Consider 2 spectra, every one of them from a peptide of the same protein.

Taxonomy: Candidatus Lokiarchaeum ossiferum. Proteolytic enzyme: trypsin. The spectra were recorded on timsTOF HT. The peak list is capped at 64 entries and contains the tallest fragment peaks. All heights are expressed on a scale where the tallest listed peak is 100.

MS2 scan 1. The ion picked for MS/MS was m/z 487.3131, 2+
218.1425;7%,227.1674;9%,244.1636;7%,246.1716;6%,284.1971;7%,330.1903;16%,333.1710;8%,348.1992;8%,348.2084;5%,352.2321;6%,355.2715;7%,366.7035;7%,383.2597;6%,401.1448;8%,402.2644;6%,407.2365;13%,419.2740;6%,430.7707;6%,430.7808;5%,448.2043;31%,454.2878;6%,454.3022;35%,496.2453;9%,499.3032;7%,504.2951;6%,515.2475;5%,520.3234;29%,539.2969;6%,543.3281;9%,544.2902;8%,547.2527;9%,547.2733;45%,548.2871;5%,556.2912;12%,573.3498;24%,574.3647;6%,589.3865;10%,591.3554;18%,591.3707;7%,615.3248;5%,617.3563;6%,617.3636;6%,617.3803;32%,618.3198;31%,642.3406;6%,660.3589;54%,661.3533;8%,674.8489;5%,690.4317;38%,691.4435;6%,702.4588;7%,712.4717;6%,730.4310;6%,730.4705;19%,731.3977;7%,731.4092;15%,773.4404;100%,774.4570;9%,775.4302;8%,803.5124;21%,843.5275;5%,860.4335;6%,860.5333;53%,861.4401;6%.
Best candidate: LGLVHPLPK
Assignment confidence: 0.99
Other contenders: none close
Peaks accounted for:
218.1425;7% ?,227.1674;9% ?,244.1636;7% y2,246.1716;6% ?,284.1971;7% b3,330.1903;16% ?,333.1710;8% ?,348.1992;8% ?,348.2084;5% ?,352.2321;6% ?,355.2715;7% a4,366.7035;7% ?,383.2597;6% b4,401.1448;8% ?,402.2644;6% y7²⁺,407.2365;13% int(GLVH),419.2740;6% ?,430.7707;6% y8²⁺,430.7808;5% ?,448.2043;31% ?,454.2878;6% ?,454.3022;35% y4,496.2453;9% ?,499.3032;7% ?,504.2951;6% ?,515.2475;5% ?,520.3234;29% b5,539.2969;6% ?,543.3281;9% ?,544.2902;8% ?,547.2527;9% ?,547.2733;45% ?,548.2871;5% ?,556.2912;12% ?,573.3498;24% ?,574.3647;6% ?,589.3865;10% ?,591.3554;18% y5,591.3707;7% ?,615.3248;5% ?,617.3563;6% ?,617.3636;6% ?,617.3803;32% b6,618.3198;31% ?,642.3406;6% ?,660.3589;54% ?,661.3533;8% ?,674.8489;5% ?,690.4317;38% y6,691.4435;6% ?,702.4588;7% ?,712.4717;6% ?,730.4310;6% ?,730.4705;19% b7,731.3977;7% ?,731.4092;15% ?,773.4404;100% ?,774.4570;9% ?,775.4302;8% ?,803.5124;21% y7,843.5275;5% ?,860.4335;6% ?,860.5333;53% y8,861.4401;6% ?.

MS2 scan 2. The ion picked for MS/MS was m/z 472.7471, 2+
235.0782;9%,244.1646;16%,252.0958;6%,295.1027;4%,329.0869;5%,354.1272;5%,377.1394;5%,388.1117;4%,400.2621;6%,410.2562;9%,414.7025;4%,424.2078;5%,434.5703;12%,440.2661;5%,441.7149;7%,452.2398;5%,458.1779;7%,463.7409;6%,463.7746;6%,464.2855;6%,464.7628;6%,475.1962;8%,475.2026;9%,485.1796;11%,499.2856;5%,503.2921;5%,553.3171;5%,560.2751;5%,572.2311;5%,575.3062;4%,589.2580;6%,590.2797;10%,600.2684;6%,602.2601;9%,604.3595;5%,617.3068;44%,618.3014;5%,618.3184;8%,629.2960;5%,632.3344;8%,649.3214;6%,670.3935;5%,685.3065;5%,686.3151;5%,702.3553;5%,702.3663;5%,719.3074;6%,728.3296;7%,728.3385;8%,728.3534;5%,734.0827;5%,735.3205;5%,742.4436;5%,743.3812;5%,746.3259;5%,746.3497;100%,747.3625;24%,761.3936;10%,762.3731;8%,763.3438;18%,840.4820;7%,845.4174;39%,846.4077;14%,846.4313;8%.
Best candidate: VVEGC[Carbamidomethyl]GVPK
Assignment confidence: 0.99
Other contenders: none close
Peaks accounted for:
235.0782;9% ?,244.1646;16% y2,252.0958;6% ?,295.1027;4% ?,329.0869;5% ?,354.1272;5% ?,377.1394;5% ?,388.1117;4% ?,400.2621;6% ?,410.2562;9% ?,414.7025;4% y8-NH3²⁺,424.2078;5% ?,434.5703;12% ?,440.2661;5% ?,441.7149;7% ?,452.2398;5% ?,458.1779;7% ?,463.7409;6% precursor-H2O²⁺,463.7746;6% ?,464.2855;6% ?,464.7628;6% ?,475.1962;8% ?,475.2026;9% ?,485.1796;11% ?,499.2856;5% ?,503.2921;5% ?,553.3171;5% ?,560.2751;5% ?,572.2311;5% ?,575.3062;4% ?,589.2580;6% ?,590.2797;10% ?,600.2684;6% ?,602.2601;9% b6,604.3595;5% ?,617.3068;44% y6,618.3014;5% ?,618.3184;8% ?,629.2960;5% ?,632.3344;8% ?,649.3214;6% ?,670.3935;5% ?,685.3065;5% ?,686.3151;5% ?,702.3553;5% ?,702.3663;5% ?,719.3074;6% ?,728.3296;7% ?,728.3385;8% y7-H2O,728.3534;5% ?,734.0827;5% ?,735.3205;5% ?,742.4436;5% ?,743.3812;5% ?,746.3259;5% ?,746.3497;100% y7,747.3625;24% ?,761.3936;10% ?,762.3731;8% ?,763.3438;18% ?,840.4820;7% ?,845.4174;39% y8,846.4077;14% ?,846.4313;8% ?.

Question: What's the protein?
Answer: Indolepyruvate oxidoreductase subunit IorA (NEF87_005012, A0ABY6I2C8).

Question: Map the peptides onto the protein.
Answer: LGLVHPLPK (284-292), VVEGCGVPK (516-524).

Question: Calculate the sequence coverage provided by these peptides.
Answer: 18/636 residues (3%).